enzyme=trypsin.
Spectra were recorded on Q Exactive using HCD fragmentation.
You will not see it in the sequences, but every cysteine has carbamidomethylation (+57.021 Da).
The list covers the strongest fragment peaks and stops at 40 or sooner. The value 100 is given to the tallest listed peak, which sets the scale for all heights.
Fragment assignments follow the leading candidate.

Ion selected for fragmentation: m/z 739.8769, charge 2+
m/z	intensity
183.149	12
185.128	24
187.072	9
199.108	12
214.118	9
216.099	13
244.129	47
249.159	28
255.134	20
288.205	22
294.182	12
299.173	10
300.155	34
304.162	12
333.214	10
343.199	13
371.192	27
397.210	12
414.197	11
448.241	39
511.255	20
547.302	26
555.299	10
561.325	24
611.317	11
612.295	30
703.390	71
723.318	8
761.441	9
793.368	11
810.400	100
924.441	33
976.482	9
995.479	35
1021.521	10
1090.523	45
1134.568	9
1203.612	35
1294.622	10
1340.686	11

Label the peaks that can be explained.
185.128 = b2, 299.173 = internal LAN, 300.155 = b3, 343.199 = a4, 371.192 = b4, 397.210 = y3, 414.197 = internal NPTT, 511.255 = y4, 612.295 = y5, 793.368 = y7-NH3, 810.400 = y7, 924.441 = y8, 995.479 = y9, 1294.622 = y12

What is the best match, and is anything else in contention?
AIN[Deamidated]ALANPTTNSYK
Assignment confidence: high, 99%